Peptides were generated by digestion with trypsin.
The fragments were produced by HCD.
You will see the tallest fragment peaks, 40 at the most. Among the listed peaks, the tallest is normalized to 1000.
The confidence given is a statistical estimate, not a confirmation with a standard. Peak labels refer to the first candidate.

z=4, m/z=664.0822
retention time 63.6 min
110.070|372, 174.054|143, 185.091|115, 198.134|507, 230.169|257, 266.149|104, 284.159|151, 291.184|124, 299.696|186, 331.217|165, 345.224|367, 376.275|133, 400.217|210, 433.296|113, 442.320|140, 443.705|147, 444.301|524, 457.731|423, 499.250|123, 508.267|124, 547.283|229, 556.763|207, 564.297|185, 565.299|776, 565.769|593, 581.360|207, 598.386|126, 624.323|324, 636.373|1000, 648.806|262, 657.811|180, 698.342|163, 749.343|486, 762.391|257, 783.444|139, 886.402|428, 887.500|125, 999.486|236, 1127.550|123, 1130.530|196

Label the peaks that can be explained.
345.22 y3 +LGR
547.28 y5 +SD
749.34 y7 +SD
886.40 y8 +H
443.71 y8++
999.49 y9 +L
1127.55 y10 +Q
762.39 y14++
331.22 b1 +(tmt)-T
444.30 b2 +L
581.36 b3 +H
291.18 b3++
400.22 b4++ +W(diox)
457.73 b5++ +D
1130.53 b7 +TD
565.77 b7++
657.81 b9++ +PS
499.25 b6-H2O++
556.76 b7-H2O++
648.81 b9-H2O++
698.34 b10-H2O++
185.09 int PS
266.15 int PSV-H2O
284.16 int PSV
110.07 imm(H)
230.17 whole tag

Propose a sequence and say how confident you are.
  (tmt)-TLHW(diox)DTDPSVLQLHSDSDLGR (confidence 90%)